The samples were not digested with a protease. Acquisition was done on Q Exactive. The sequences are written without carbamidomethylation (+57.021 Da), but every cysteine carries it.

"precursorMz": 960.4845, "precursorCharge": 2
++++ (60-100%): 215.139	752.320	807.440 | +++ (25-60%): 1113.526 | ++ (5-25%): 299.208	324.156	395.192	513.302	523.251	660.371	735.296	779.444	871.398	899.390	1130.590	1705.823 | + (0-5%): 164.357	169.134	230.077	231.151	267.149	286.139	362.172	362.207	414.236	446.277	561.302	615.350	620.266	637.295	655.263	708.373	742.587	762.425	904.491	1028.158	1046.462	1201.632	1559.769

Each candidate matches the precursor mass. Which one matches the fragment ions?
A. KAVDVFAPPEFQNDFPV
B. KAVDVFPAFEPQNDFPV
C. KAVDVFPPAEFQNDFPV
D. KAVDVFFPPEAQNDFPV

Answer: D
Count the b and y ions that match: 8 for A, 8 for B, 8 for C and 12 for D.

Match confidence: 0.99
Annotation: 215.14 is y2, 807.44 is b7, 1113.53 is y10, 523.25 is internal PPEAQ, 1705.82 is b15, 324.16 is internal PPE, 513.30 is b5, 395.19 is internal PPEA, 660.37 is b6, 779.44 is a7, 1130.59 is b10, 299.21 is b3, 362.17 is internal DVF, 904.49 is b8, 362.21 is y3, 637.30 is internal PPEAQN, 1201.63 is b11, 286.14 is internal AVD, 414.24 is b4, 230.08 is internal ND